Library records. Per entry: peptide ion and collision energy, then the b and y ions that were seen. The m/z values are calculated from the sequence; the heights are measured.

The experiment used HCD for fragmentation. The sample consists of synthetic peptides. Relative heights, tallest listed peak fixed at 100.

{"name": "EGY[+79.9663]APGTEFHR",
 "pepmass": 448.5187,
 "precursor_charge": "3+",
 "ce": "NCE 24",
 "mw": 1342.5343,
 "x": [175.119,230.127,294.648,312.178,345.172,373.683,422.209,457.728,459.246,501.138,579.242,588.289,607.753,655.212,689.337,746.358,843.411],
 "i": [7,7,2,7,7,12,100,18,24,4,11,15,5,1,7,10,4],
 "assignment": ["y1","y3^2","y4^2","y2","y5^2","y6^2","y7^2","y8^2","y3","b4","y9^2","y4","y10^2","b6","y5","y6","y7"]}

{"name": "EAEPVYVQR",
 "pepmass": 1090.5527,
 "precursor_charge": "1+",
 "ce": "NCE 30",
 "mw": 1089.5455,
 "x": [175.119,303.178,330.130,402.246,427.182,526.251,565.309,689.314,761.430,788.383,961.510],
 "i": [30,6,6,6,3,10,6,18,100,14,30],
 "assignment": ["y1","y2","b3","y3","b4","b5","y4","b6","y6","b7","y8"]}

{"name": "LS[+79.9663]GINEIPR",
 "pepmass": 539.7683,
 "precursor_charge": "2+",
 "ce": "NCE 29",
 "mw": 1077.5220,
 "x": [175.119,272.172,281.090,385.256,483.226,514.298,628.341,741.425,798.447,965.445],
 "i": [18,72,12,34,7,27,100,13,28,14],
 "assignment": ["y1","y2","b2","y3","y8^2","y4","y5","y6","y7","y8"]}

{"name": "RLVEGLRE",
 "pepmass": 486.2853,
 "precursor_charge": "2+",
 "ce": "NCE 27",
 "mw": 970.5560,
 "x": [148.060,270.192,369.261,412.759,474.267,498.303,555.325,603.310,668.409,702.378,815.462],
 "i": [18,7,14,100,80,77,36,12,43,29,43],
 "assignment": ["y1","b2","b3","b7^2","y4","b4","b5","y5","b6","y6","y7"]}

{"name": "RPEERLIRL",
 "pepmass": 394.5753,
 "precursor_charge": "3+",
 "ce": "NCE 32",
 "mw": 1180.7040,
 "x": [132.102,201.147,254.161,288.203,334.677,335.740,383.204,391.219,400.261,401.287,447.761,464.782,512.246,513.309,514.371],
 "i": [100,2,43,26,26,18,57,11,74,55,21,7,21,84,35],
 "assignment": ["y1","y3^2","b2","y2","b5^2","y5^2","b3","b6^2","y6^2","y3","b7^2","y7^2","b4","y8^2","y4"]}